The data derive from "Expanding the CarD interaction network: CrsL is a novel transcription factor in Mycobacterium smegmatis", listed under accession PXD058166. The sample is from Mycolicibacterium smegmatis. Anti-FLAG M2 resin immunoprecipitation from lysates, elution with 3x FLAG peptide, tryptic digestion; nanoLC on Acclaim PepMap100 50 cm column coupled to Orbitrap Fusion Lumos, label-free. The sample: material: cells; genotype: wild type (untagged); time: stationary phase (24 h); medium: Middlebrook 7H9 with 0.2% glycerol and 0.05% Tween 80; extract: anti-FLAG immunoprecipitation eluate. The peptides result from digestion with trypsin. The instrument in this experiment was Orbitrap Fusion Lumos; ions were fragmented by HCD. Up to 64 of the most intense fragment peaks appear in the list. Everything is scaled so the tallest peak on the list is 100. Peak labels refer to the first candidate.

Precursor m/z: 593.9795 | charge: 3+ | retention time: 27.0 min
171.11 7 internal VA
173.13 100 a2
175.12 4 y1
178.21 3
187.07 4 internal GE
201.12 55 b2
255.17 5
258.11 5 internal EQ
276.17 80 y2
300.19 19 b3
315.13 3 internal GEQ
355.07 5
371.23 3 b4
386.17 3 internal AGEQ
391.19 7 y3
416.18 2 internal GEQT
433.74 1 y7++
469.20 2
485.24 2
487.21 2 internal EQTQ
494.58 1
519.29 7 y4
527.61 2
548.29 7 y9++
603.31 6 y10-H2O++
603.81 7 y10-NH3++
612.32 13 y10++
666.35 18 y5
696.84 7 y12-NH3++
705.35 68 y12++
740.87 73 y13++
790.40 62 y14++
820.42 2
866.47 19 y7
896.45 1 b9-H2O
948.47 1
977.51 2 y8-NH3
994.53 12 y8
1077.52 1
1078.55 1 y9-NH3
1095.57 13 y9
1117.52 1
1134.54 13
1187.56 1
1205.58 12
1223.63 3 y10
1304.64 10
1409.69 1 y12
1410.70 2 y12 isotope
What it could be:
1. SIVAGEQTQTVFKDTR (confidence 99%)
Molecular formula: C76H126N22O27
Mass error: +0.2 ppm
Explained intensity: 91%
From protein: ABC transporter (MSMEG_1704, A0QT42)
Position in protein: 285-300
Organism: Mycolicibacterium smegmatis
Precursor neutral mass: 1778.917 Da
Stretches of unproven order: S1-I2, G5-E6, T10-V11